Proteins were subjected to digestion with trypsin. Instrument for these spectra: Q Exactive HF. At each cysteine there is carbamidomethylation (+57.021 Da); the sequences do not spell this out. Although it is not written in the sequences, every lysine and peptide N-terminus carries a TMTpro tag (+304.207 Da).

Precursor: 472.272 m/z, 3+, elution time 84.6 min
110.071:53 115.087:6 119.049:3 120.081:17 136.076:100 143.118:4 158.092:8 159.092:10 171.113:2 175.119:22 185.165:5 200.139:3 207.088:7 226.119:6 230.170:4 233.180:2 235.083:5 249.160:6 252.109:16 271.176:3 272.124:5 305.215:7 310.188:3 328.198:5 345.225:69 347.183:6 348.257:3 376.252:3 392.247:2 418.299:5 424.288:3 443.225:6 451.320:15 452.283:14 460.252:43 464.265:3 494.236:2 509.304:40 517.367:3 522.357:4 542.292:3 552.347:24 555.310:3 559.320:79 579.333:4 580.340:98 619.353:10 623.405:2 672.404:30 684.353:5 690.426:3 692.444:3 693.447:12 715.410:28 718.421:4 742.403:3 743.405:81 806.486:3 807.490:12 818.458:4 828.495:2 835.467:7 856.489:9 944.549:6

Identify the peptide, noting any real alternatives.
{"FGAYIVDGLR": "99%"}

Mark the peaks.
120.081: immonium F, 136.076: immonium Y, 143.118: int. GL-CO, 158.092: y1-NH3, 171.113: int. GL, 175.119: y1, 271.176: y2-NH3, 272.124: int. VDG, 305.215: cleaved tag, 328.198: y3-NH3, 345.225: y3, 424.288: a1, 443.225: y4-NH3, 452.283: b1, 460.252: y4, 509.304: b2, 542.292: y5-NH3, 552.347: a3, 559.320: y5, 580.340: b3, 672.404: y6, 715.410: a4, 743.405: b4, 828.495: a5, 835.467: y7, 856.489: b5